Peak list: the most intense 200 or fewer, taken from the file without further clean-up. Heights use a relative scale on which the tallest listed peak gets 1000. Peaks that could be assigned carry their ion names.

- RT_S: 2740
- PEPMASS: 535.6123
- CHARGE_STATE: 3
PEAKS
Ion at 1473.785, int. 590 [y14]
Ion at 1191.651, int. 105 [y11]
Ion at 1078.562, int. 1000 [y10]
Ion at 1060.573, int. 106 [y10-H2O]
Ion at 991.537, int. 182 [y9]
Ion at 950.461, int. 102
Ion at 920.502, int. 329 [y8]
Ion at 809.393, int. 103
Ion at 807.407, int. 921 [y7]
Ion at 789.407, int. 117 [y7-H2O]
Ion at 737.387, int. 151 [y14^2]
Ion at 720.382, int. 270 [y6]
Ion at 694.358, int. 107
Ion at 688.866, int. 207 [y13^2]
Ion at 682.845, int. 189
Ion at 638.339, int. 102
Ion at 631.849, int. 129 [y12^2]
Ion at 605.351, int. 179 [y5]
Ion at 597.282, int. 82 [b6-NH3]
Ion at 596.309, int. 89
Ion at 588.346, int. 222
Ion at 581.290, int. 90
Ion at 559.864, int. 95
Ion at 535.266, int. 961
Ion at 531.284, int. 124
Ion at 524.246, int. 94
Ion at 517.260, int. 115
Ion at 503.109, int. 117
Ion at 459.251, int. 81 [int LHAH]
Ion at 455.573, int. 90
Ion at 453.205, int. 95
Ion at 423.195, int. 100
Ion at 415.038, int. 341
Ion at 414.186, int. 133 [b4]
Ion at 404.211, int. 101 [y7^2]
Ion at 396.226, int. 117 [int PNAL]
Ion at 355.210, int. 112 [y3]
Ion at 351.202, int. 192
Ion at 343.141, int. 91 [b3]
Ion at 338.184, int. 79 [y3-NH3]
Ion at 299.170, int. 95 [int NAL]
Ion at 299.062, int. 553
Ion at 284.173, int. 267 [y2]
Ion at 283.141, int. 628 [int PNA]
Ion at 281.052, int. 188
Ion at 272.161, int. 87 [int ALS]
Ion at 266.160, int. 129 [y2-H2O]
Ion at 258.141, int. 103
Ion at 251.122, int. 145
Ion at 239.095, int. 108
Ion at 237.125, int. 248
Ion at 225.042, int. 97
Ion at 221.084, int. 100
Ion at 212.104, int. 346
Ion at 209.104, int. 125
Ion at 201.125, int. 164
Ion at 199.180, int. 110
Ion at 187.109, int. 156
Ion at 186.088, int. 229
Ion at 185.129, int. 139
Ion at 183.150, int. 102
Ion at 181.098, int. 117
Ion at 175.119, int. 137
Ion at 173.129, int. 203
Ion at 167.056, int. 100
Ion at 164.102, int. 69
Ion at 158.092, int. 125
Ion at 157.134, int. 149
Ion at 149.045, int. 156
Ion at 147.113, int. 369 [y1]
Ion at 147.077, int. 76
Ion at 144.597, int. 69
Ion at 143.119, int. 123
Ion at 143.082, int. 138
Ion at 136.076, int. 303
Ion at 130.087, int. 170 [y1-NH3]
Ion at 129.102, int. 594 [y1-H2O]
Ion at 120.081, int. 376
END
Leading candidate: MPNALSALSDLHAHK
ID confidence: very high, 99%
PTMs: none | Chemical formula: C69H113N21O21S | Calculated monoisotopic mass: 1603.8141 Da | Error: +0.6 ppm | Matched intensity: 47% | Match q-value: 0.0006 | From protein: Hemoglobin subunit alpha (HBA1, P69905) | Residues: 77-91 | Order not shown by the fragments: L11-H12

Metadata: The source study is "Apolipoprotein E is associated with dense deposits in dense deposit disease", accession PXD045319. The sample analysed here came from Homo sapiens. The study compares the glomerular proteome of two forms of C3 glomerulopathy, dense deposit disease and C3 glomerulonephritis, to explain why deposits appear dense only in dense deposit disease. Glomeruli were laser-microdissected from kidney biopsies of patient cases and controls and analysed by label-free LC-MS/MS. Conditions of this sample: material: laser-microdissected glomeruli (FFPE kidney biopsy). Protease for the digest: trypsin.